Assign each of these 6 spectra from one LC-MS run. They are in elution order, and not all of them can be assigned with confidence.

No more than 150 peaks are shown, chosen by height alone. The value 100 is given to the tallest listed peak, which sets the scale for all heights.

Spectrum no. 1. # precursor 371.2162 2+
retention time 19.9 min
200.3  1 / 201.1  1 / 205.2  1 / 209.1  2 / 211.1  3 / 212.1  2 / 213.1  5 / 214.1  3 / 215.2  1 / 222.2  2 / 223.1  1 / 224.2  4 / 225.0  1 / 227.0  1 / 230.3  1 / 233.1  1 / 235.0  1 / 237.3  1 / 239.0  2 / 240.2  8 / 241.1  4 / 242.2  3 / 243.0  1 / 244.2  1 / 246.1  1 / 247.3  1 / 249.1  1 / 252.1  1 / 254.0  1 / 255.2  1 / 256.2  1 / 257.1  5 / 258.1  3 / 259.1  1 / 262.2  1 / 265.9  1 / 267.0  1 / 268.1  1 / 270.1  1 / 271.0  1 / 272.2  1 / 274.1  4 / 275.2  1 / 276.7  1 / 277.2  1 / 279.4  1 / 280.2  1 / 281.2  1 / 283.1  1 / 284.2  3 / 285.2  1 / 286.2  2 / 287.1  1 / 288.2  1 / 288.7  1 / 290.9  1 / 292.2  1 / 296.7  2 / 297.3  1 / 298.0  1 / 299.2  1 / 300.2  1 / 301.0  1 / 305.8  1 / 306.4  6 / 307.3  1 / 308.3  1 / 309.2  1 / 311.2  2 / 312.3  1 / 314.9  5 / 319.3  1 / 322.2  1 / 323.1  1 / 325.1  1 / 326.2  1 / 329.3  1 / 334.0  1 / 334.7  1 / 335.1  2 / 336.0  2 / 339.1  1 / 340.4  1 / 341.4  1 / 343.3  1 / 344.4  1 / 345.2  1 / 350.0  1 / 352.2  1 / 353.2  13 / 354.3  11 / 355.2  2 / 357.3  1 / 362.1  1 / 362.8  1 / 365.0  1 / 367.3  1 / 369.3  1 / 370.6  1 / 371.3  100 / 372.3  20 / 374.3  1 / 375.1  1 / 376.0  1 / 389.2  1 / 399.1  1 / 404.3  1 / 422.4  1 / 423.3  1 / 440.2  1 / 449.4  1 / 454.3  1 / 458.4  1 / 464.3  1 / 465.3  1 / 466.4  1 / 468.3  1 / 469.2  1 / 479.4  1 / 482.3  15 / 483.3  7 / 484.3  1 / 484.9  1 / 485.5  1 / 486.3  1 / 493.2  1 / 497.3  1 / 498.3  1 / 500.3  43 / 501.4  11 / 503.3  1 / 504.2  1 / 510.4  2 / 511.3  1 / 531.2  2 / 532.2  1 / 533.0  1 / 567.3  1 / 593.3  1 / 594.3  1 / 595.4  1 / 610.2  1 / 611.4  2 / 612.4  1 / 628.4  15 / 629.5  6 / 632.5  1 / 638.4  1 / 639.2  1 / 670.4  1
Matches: no confident match

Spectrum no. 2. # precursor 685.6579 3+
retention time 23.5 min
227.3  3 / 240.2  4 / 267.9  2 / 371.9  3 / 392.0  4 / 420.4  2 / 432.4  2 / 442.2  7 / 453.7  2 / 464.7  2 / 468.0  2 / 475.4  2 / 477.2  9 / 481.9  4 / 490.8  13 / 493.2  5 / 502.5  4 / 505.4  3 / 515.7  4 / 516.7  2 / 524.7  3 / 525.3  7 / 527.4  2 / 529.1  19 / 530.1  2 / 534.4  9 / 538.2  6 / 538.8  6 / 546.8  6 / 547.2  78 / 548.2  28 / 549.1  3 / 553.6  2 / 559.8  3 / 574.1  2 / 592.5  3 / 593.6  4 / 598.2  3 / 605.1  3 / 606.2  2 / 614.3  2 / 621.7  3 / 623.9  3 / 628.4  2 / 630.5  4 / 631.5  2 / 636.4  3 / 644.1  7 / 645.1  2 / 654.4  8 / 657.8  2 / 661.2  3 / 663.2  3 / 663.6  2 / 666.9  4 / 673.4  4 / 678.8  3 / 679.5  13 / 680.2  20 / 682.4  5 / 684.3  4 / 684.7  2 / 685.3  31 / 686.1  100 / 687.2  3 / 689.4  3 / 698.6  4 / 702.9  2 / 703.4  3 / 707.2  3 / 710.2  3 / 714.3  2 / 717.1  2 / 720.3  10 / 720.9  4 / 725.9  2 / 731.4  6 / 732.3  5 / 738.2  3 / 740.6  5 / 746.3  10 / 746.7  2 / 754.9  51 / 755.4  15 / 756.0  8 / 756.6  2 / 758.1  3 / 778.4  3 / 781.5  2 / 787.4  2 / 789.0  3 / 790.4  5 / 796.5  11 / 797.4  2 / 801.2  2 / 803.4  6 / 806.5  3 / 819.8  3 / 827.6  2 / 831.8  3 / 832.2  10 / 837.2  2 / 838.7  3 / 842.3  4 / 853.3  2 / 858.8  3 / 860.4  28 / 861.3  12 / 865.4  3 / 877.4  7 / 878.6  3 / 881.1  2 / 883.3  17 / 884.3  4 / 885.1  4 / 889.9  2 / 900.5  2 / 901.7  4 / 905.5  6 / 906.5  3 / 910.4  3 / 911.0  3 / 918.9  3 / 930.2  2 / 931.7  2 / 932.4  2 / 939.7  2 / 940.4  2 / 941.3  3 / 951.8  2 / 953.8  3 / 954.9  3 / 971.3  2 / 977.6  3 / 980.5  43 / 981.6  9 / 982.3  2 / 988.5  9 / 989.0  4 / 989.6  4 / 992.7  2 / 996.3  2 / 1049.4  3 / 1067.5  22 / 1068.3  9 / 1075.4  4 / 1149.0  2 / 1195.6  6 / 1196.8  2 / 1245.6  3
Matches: {"RSSTDPSEKSPYNESGSVK": "99%"}
Calculated mass: 2053.9552 Da
Cleavages seen: 9 of 18
Fragment matches: 477.2 is y5, 490.8 is y9++, 525.3 is y10-H2O++, 529.1 is b5-H2O or b10-H2O++, 534.4 is y10++, 547.2 is b5, 548.2 is b5 isotope, 644.1 is b6, 645.1 is b6 isotope, 720.3 is y7, 731.4 is b7, 746.3 is y14-NH3++ or y14-H2O++, 754.9 is y14++, 860.4 is b8, 861.3 is b8 isotope, 883.3 is y8, 884.3 is y8 isotope, 980.5 is y9, 981.6 is y9 isotope, 988.5 is b9, 1067.5 is y10, 1068.3 is y10 isotope, 1075.4 is b10, 1195.6 is y11

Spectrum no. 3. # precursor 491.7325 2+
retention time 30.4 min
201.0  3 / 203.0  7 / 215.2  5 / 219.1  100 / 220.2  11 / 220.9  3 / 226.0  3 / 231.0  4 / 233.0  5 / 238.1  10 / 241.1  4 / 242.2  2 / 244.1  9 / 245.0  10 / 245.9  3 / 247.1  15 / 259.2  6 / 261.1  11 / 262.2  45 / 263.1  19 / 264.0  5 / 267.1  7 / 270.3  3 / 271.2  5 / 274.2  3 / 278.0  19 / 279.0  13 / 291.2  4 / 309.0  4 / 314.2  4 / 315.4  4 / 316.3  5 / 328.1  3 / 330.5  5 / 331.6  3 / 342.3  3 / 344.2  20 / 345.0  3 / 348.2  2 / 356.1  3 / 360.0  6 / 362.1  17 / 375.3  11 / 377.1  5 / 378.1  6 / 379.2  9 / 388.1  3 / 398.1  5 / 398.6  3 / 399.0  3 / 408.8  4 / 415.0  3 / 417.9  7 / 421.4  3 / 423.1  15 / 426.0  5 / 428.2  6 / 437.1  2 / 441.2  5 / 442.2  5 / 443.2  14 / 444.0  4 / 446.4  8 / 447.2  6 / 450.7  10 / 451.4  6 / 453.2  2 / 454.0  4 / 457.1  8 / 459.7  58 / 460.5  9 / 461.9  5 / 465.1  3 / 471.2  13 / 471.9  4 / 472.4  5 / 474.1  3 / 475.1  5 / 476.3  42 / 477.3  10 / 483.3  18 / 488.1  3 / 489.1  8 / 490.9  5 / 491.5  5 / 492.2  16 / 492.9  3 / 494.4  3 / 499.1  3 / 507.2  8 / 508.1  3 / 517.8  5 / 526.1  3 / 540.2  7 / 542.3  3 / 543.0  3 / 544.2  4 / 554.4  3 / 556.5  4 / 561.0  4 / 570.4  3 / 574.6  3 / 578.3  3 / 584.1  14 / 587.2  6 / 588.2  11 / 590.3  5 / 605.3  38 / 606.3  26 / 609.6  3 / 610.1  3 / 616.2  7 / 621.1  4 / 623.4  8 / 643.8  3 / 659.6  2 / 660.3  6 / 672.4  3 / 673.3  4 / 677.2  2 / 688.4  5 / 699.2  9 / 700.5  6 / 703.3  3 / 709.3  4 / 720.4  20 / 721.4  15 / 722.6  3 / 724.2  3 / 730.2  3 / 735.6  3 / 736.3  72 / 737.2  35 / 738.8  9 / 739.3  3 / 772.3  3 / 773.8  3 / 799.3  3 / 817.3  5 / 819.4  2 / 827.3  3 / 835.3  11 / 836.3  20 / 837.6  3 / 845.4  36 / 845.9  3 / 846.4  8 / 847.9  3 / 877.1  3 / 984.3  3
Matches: {"M[+15.9949]VMETIDK": "99%"}
Calculated mass: 981.4511 Da
Cleavages seen: 7 of 7
Fragment matches: 219.1 is a2, 244.1 is y2-H2O, 247.1 is b2, 262.2 is y2, 375.3 is y3, 378.1 is b3, 476.3 is y4, 477.3 is y4 isotope, 507.2 is b4, 508.1 is b4 isotope, 605.3 is y5, 703.3 is b6-H2O, 736.3 is y6, 737.2 is y6 isotope, 835.3 is y7, 836.3 is b7

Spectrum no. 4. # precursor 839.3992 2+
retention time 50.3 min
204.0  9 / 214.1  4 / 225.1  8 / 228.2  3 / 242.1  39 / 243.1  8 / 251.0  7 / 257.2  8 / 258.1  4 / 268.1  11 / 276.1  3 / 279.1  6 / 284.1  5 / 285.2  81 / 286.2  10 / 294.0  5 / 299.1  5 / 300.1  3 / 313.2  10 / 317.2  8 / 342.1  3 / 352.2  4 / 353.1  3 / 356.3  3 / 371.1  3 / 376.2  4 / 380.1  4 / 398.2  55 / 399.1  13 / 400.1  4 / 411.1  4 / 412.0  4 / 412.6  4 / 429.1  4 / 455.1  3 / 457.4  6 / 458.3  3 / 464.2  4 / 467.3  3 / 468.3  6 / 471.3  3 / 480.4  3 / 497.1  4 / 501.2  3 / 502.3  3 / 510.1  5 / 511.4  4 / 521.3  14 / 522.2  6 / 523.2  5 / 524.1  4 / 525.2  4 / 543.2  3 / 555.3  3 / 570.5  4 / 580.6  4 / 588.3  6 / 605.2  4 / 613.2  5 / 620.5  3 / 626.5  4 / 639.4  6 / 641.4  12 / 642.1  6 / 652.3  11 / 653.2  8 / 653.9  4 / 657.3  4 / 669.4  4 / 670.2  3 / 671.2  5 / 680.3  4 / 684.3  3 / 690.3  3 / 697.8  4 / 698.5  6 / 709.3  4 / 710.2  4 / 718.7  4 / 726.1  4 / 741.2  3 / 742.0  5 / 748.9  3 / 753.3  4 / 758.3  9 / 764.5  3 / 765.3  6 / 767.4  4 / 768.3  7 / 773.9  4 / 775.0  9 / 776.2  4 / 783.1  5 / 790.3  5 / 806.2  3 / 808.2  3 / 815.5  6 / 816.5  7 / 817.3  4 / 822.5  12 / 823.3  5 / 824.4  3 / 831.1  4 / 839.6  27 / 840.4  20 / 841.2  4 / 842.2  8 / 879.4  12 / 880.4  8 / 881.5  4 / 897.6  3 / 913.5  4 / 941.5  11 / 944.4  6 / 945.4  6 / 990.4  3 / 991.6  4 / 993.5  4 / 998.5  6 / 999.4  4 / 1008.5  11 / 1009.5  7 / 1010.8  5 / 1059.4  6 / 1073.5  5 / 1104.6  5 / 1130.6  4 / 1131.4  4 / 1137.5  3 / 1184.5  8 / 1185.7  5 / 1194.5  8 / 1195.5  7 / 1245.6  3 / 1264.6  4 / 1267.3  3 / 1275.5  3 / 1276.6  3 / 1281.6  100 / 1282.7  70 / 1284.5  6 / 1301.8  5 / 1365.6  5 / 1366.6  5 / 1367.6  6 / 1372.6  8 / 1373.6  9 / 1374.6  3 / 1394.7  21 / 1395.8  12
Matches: {"LQAGNGEEGGLMGM[+15.9949]LGK": "99%"}
Calculated mass: 1676.7862 Da
Cleavages seen: 12 of 16
Fragment matches: 204.0 is y2, 214.1 is a2, 225.1 is b2-NH3, 242.1 is b2, 285.2 is a3, 313.2 is b3, 317.2 is y3, 352.2 is b4-H2O, 464.2 is y4, 467.3 is b5-NH3, 521.3 is y5, 522.2 is y5 isotope, 652.3 is y6 or b7-H2O, 765.3 is y7, 822.5 is y8, 823.3 is y8 isotope, 879.4 is y9, 880.4 is y9 isotope, 913.5 is b10, 990.4 is y10-H2O, 1008.5 is y10, 1137.5 is y11, 1194.5 is y12, 1195.5 is y12 isotope, 1365.6 is y14, 1366.6 is y14 isotope

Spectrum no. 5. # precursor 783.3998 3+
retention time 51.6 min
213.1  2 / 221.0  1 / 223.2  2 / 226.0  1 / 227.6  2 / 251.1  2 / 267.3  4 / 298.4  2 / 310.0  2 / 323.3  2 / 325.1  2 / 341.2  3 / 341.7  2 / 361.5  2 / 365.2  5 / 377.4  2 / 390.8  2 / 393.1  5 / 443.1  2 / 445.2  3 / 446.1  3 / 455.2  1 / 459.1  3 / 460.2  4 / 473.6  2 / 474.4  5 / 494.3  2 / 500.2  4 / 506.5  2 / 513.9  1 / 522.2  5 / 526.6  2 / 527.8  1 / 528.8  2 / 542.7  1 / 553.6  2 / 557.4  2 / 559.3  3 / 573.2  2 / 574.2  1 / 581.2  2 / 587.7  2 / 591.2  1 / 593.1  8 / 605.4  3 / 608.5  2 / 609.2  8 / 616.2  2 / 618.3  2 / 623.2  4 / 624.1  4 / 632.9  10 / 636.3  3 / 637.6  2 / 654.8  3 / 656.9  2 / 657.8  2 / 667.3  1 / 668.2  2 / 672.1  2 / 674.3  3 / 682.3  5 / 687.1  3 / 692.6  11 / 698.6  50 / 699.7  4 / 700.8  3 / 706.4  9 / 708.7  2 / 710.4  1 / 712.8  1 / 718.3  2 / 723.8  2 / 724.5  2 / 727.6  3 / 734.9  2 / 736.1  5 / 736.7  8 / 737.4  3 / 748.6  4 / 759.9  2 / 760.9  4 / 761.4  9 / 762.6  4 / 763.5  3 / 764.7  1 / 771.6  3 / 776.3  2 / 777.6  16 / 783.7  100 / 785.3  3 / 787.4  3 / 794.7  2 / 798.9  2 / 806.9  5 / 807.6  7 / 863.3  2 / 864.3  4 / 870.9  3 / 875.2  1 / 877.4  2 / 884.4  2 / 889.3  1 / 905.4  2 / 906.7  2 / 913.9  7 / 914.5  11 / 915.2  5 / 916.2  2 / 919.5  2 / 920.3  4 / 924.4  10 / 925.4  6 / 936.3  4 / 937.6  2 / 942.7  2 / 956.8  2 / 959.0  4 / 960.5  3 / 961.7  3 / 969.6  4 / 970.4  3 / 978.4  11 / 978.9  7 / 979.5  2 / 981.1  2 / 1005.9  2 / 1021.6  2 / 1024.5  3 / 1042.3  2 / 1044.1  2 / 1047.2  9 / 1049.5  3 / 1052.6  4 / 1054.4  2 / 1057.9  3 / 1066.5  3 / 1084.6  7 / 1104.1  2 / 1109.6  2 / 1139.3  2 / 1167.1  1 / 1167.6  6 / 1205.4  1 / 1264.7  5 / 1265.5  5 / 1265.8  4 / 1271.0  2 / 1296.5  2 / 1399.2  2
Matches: {"AAIHETISNFPDKYSTIVGER": "99%"}
Calculated mass: 2347.1808 Da
Cleavages seen: 13 of 20
Fragment matches: 365.2 is a4, 393.1 is b4, 460.2 is y4, 522.2 is b5, 623.2 is b6, 632.9 is y11++, 674.3 is y6, 698.6 is y18+++, 706.4 is y12++, 761.4 is y7, 762.6 is y7 isotope, 777.6 is parent-H2O+++, 806.9 is y14++, 913.9 is y16++, 924.4 is y8, 925.4 is y8 isotope, 937.6 is b9, 978.4 is y17++, 1047.2 is y18++, 1052.6 is y9, 1084.6 is b10, 1167.6 is y10, 1264.7 is y11, 1265.5 is y11 isotope, 1296.5 is b12

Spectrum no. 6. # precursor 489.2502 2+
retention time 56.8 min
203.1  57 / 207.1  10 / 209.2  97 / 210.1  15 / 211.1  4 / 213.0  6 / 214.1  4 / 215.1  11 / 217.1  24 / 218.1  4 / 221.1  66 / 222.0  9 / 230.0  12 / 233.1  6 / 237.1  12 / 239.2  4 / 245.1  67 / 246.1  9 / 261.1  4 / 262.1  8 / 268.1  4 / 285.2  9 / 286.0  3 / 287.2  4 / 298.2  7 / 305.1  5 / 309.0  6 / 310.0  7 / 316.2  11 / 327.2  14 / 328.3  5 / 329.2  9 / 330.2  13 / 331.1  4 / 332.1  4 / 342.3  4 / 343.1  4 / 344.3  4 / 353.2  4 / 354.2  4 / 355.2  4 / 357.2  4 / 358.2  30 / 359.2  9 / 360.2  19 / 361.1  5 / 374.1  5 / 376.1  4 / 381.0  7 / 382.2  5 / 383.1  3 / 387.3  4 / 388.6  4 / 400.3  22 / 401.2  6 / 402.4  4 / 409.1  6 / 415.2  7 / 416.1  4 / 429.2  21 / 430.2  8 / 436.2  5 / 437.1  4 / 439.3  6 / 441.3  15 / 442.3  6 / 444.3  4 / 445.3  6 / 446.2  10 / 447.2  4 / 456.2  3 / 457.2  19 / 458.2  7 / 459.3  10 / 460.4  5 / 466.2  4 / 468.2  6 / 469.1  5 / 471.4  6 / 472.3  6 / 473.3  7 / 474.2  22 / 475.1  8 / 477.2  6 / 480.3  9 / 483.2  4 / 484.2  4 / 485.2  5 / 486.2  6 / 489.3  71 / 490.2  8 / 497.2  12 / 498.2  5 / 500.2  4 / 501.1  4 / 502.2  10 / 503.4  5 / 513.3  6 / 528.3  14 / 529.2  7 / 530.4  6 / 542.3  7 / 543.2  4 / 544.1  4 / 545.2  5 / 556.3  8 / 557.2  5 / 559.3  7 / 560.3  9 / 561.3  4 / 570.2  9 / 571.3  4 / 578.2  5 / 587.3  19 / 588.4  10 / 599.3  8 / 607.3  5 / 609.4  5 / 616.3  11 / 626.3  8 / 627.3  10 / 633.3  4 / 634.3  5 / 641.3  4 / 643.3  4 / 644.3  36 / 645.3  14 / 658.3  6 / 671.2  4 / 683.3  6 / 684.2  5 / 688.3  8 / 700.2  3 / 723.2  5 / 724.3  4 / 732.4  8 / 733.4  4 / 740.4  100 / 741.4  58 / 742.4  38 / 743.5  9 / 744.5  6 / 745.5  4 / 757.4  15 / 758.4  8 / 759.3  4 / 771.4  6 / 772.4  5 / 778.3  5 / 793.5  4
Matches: unidentified

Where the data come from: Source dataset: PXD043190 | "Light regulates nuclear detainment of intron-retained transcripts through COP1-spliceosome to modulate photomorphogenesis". Organism(s): Arabidopsis thaliana. The peptides come from proteins digested with trypsin. Fragmentation: HCD; instrument: Orbitrap Fusion. The fragment scans are low resolution (about ±0.5 m/z).